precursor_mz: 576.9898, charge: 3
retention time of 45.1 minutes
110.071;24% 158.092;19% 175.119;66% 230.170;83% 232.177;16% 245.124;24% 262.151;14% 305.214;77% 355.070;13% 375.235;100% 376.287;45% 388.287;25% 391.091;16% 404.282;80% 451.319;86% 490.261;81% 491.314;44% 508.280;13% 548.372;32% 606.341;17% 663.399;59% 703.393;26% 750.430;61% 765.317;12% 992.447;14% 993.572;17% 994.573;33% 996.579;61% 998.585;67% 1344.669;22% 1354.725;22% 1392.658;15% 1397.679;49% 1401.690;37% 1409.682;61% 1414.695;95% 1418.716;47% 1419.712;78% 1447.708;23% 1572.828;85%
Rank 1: [TMTpro]-K[TMTpro]QVC[Carbamidomethyl]DDISR
Confidence: almost certain
PTMs: a TMTpro tag on the N-terminus, a TMTpro tag on K1 and carbamidomethylation on C4
Monoisotopic mass: 1727.9485 Da
Error: -0.6 ppm
Explained intensity: 25%
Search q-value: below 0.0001
Protein match: Steroid receptor RNA activator 1 (Sra1, Q80VJ2)
Precursor neutral mass: 1727.948 Da
Order not shown by the fragments: Q2-V3, C4-D5
Fragment ions:
y(1)-NH3	158.092
y(1)	175.119
y(2)-NH3	245.124
y(2)	262.151
tag ion	305.214
y(3)	375.235
int C[Carbamidomethyl]DD	391.091
y(4)	490.261
y(6)	765.317
y(8)	992.447
b(6)	1354.725

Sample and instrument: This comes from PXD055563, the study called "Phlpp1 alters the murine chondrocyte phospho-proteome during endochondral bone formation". The sample analysed here came from Mus musculus. Recorded for this sample: material: chondrocytes; extract: total protein (unenriched); fraction: 06. Proteolysis: trypsin. The mass spectrometer used for acquisition was Orbitrap Fusion Lumos.